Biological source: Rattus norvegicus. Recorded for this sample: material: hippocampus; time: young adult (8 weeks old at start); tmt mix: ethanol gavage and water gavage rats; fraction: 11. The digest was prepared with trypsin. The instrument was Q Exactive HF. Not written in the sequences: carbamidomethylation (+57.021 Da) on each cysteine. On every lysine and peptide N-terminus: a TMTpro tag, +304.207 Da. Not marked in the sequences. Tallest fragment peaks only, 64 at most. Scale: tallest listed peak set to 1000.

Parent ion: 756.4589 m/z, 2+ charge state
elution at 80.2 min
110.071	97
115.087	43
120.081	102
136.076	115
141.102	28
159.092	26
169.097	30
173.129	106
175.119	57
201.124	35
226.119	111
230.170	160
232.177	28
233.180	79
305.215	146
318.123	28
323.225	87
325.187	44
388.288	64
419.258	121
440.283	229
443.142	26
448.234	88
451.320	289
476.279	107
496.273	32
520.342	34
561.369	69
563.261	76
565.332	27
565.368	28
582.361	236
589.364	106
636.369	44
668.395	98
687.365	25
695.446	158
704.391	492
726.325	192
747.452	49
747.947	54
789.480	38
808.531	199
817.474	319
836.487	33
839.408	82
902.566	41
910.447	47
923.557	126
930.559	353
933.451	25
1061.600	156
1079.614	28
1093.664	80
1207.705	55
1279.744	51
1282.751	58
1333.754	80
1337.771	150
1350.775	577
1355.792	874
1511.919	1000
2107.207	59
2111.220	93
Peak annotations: [(1511.92, "precursor"), (704.39, "b4"), (930.56, "b6"), (817.47, "b5"), (451.32, "y1"), (582.36, "y2"), (808.53, "y4"), (695.45, "y3"), (1061.60, "b7"), (305.22, "tag ion"), (923.56, "y5"), (419.26, "b1"), (476.28, "b2"), (589.36, "b3"), (1093.66, "y7"), (561.37, "a3"), (747.95, "precursor-NH3 2+"), (747.45, "precursor-H2O 2+"), (902.57, "a6"), (789.48, "a5"), (565.33, "y2-NH3"), (687.37, "b4-NH3")]
Peptide matches: {"NGIDLLMK": "99%"}
Mods: only the fixed ones
Theoretical neutral mass: 1510.9038 Da
Mass error: -0.4 ppm
Bond coverage: 7 of 7
Source protein: Actin-related protein 2/3 complex subunit 5-like protein (Arpc5l, A1L108)
Organism: Rattus norvegicus
Observed mass: 1510.903 Da
Stretches of unproven order: none